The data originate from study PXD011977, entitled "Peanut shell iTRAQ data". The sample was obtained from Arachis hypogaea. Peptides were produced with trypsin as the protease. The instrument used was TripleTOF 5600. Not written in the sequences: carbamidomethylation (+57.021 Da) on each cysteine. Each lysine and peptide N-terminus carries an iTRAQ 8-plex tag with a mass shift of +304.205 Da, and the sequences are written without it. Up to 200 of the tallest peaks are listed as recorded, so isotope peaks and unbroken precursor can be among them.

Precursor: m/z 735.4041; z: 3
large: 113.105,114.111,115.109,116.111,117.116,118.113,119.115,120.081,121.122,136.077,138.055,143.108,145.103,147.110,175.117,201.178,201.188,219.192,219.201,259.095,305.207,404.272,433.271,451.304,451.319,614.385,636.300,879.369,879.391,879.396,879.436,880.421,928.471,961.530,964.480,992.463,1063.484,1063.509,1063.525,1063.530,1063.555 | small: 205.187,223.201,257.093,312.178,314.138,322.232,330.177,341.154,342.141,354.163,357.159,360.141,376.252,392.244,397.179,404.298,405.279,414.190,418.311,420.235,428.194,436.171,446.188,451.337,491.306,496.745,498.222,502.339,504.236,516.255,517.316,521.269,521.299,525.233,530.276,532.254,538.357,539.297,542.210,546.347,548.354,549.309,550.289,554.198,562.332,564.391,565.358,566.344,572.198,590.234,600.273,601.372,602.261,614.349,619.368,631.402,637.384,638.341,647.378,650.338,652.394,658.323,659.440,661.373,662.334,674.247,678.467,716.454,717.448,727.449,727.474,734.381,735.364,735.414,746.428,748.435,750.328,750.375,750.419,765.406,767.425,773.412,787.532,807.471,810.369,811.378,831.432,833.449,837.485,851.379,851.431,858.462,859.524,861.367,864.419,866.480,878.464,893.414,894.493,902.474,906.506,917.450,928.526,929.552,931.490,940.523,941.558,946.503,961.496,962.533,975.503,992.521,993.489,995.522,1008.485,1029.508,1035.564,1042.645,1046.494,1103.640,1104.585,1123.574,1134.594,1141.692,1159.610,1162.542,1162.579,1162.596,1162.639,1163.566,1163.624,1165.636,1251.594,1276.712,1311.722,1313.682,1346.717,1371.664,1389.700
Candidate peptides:
  SEDNEIAVIAMLYK [99%]
Formula: C84[13C]14H162N22[15N]2O30S | Precursor error: -5.2 ppm | Explained intensity: 24% | Bond coverage: 11 of 13 | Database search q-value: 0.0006 | Protein match: Alpha-carbonic anhydrase domain-containing protein (Ahy_A02g005624, A0A445E7P8) | Location: 145-158 | Measured neutral mass: 2203.190 Da | Order taken from the database: D3-N4, I6-A7
Fragment annotation: b5 (879.396) | y2 (614.385) | tag reporter (121.122) | y1 (451.319) | tag reporter (115.109) | tag reporter (116.111) | immonium Y (136.077) | b7 (1063.525) | tag reporter (113.105) | tag reporter (117.116) | tag reporter (118.113) | tag reporter (119.115) | tag reporter (114.111) | y3 (727.474) | b8 (1162.596) | b1 (392.244) | y6 (1042.645) | prec³⁺ (735.414) | y12-H2O²⁺ (833.449) | y5 (929.552) | b2 (521.299) | b7-NH3 (1046.494) | a8 (1134.594) | b10 (1346.717) | b4 (750.375) | y7 (1141.692)